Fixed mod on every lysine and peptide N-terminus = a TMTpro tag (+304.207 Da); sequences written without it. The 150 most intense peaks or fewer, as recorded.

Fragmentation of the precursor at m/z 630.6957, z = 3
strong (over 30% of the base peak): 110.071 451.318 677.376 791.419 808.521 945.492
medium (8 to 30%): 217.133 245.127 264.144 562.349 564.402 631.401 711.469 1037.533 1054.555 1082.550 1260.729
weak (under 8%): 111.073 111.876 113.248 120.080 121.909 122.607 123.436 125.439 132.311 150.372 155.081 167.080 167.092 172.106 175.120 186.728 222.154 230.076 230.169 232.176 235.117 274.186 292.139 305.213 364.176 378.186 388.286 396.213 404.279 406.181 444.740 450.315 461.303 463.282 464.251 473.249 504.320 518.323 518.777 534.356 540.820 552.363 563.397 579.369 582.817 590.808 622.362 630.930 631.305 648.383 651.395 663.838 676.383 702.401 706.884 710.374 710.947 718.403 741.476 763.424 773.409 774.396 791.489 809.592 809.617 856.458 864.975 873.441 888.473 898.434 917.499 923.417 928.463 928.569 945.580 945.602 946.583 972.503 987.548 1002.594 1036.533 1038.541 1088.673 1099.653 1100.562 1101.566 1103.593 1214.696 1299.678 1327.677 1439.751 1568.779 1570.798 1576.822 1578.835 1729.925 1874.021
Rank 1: TGVDNPGHPFIK
Est. probability: 99%
Also possible: n/a
Mods: only the fixed ones
Molecular formula: C74[13C]14H138N18[15N]4O23
Mass error: -0.2 ppm
Cleavages seen: 10 of 11
Observed mass: 1889.065 Da
Order taken from the database: T1-G2
What each peak is: imm(H) 110.071, imm(H) isotope 111.073, imm(F) 120.080, internal PG 155.081, internal PF-CO 217.133, internal DN 230.076, internal HP 235.117, internal PF 245.127, internal PGH 292.139, intact tag 305.213, internal NPGH 406.181, y1 451.318, b2 463.282, a3 534.356, b3 562.349, y2 564.402, b10(2+) 663.838, b4 677.376, y3 711.469, a5 763.424, b5-H2O 773.409, b5-NH3 774.396, b5 791.419, y4-NH3 791.489, y4 808.521, b6 888.473, a7 917.499, b7-NH3 928.463, b7 945.492, y5 945.580, y5 isotope 946.583, y6 1002.594, a8 1054.555, b8 1082.550, y7 1099.653, b11 1439.751

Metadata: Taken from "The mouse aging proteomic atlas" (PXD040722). Taxonomy: Mus musculus. Recorded for this sample: strain: C57BL/6J; genotype: wild type; mixed in run: ages 6, 15, 24 and 30 months. The digest was prepared with trypsin. Spectra from Orbitrap Fusion Lumos.